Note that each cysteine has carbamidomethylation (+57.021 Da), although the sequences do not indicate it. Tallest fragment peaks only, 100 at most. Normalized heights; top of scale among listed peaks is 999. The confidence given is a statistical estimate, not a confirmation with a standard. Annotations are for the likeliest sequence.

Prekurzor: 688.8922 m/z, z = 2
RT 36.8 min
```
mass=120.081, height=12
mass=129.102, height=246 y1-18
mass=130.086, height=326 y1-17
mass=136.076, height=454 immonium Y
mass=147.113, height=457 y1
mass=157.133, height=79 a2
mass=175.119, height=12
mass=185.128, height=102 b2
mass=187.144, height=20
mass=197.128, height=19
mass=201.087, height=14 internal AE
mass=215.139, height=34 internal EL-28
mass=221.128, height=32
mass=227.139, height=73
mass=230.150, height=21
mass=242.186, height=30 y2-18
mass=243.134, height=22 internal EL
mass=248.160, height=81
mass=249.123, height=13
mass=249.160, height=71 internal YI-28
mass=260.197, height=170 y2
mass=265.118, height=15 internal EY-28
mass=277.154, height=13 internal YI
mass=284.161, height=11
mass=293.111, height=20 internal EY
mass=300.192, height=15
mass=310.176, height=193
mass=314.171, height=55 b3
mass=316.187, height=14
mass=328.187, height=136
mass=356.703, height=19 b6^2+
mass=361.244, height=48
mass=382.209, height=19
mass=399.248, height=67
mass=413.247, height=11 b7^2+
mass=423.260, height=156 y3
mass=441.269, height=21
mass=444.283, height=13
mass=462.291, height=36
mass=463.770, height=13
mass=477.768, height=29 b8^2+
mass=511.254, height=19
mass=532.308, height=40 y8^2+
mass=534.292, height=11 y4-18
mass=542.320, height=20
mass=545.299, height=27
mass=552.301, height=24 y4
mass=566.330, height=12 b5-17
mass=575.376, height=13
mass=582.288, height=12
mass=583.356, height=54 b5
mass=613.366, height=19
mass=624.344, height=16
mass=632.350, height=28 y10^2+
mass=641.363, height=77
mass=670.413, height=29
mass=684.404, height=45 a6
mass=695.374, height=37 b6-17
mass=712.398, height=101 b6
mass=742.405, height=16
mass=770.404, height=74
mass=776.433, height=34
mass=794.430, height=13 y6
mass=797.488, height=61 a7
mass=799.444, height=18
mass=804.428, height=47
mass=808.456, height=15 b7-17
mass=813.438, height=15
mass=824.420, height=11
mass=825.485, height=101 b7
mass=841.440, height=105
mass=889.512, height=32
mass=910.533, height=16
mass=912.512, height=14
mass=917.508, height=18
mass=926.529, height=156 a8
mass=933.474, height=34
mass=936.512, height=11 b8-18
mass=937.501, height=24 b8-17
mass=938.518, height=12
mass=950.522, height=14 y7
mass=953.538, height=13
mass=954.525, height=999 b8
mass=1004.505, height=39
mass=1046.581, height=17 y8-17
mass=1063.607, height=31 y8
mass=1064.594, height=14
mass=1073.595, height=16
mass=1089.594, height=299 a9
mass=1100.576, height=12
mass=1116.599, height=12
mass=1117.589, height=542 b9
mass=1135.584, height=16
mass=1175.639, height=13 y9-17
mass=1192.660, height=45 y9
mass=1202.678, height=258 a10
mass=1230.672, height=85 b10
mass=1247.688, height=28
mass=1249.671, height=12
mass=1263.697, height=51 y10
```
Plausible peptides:
1. IAELREIEYIK, 99%
Mods: none
Formula: C63H105N15O19
Calculated mass: 1375.7711 Da
Bonds covered: 10 of 10
Measured neutral mass: 1375.770 Da

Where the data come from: Conditions of this sample: run type: standard. Dissociation method: HCD. Source: synthetic peptides.